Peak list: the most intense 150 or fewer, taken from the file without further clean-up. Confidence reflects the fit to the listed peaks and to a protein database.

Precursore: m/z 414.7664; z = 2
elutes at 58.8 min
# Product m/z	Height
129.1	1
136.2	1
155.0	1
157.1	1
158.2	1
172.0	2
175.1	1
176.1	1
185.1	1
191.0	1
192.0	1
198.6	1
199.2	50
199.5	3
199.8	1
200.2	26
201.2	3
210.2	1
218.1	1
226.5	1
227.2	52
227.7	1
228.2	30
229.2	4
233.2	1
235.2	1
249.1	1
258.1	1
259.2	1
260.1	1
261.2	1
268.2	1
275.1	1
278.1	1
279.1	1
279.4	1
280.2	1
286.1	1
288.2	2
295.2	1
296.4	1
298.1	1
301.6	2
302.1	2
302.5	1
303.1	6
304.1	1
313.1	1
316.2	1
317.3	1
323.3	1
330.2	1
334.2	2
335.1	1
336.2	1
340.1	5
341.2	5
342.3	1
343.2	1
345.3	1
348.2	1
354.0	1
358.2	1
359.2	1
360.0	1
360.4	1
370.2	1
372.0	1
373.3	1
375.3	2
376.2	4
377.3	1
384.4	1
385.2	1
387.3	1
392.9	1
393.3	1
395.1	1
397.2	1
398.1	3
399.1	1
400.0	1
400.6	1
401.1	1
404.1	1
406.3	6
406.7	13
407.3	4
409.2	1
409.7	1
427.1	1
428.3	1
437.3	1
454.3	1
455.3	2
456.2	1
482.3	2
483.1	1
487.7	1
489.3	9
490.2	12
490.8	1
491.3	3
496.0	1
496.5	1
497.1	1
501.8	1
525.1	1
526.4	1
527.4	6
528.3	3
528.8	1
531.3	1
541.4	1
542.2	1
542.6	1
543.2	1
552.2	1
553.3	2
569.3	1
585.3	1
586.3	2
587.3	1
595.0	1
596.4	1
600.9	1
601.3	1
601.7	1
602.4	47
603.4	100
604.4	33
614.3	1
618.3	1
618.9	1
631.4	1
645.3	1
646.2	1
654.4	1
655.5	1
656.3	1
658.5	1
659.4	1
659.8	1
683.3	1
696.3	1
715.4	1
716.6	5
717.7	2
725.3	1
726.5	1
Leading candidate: LIINSIR [50%]; LLLNSLR [50%]
Measured neutral mass: 827.518 Da
Fragment annotation for the leading candidate: y2 +IR 288.2, y3 +S 375.3, y4 +N 489.3, y5 +I 602.4, y5++ 301.6, b2 +LI 227.2, b3 +I 340.1, a2 199.2, precursor-NH3++ 406.7

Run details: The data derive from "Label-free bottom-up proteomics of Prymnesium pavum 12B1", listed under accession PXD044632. organism=Prymnesium parvum. Experimental condition: strain: 12B1; material: lyophilized cell pellet; extract: tryptic peptides (urea/SDS lysate). The digesting enzyme was trypsin. The instrument was Orbitrap Fusion, and the fragmentation method was CID. Low-resolution MS/MS; allow 0.5 m/z on fragment masses.